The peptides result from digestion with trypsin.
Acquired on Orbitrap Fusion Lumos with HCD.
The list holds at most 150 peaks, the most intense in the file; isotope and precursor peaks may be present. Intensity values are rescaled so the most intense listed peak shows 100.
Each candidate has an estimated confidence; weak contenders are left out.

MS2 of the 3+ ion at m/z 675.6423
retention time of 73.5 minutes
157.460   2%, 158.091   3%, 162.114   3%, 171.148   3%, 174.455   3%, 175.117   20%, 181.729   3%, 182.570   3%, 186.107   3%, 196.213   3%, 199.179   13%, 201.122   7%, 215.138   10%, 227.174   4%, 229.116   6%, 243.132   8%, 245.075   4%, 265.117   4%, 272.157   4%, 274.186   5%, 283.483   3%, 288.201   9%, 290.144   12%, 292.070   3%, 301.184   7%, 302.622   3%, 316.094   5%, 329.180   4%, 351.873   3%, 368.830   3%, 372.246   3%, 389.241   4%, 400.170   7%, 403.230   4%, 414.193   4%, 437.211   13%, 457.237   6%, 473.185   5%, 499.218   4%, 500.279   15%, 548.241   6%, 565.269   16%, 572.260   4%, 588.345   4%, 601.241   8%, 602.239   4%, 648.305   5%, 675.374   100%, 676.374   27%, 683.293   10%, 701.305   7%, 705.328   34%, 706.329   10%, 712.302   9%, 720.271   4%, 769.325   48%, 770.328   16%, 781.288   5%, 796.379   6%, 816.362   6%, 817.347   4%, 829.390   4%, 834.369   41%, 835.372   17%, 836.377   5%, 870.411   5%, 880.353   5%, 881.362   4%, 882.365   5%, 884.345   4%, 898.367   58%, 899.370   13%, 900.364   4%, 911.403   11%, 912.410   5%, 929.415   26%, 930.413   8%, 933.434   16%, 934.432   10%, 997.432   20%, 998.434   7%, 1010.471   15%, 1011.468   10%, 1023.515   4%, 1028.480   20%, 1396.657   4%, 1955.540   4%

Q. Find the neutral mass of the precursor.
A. It is 2023.905 Da, since (m/z − 1.00728) × 3 gives that value.

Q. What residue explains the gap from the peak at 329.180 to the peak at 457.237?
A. Gap: 128.057 | Match: glutamine (Q) | Residue mass: 128.059

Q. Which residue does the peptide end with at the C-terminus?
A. Arginine (R)

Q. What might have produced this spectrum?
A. GTGLQDELDVVEGM[+15.9949]QFDR, probability 99%

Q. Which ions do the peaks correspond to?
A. 158.091 y1-NH3, 175.117 y1, 201.122 int(LD-CO), 215.138 int(EL-CO), 229.116 int(LD), 243.132 int(EL), 245.075 int(DE), 272.157 int(TGL), 290.144 y2, 301.184 a4, 329.180 b4, 414.193 int(GLQD), 437.211 y3, 457.237 b5, 473.185 int(DELD), 499.218 y8++, 548.241 y4-NH3, 565.269 y4, 572.260 b6, 648.305 y5-CH4SO, 683.293 b7-H2O, 701.305 b7, 705.328 y6-CH4SO, 706.329 y6-CH4SO isotope, 712.302 y5, 769.325 y6, 770.328 y6 isotope, 796.379 b8-H2O, 834.369 y7-CH4SO, 835.372 y7-CH4SO isotope, 836.377 y7-CH4SO 2nd isotope, 880.353 y7-H2O, 881.362 y7-H2O isotope, 898.367 y7, 899.370 y7 isotope, 911.403 b9-H2O, 912.410 b9-H2O isotope, 929.415 b9, 930.413 b9 isotope, 933.434 y8-CH4SO, 934.432 y8-CH4SO isotope, 997.432 y8, 998.434 y8 isotope, 1010.471 b10-H2O, 1011.468 b10-H2O isotope, 1028.480 b10, 1396.657 b14-CH4SO

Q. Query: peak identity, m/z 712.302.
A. m/z 712.302: y5, the last 5 residues (MQFDR), charge 1+.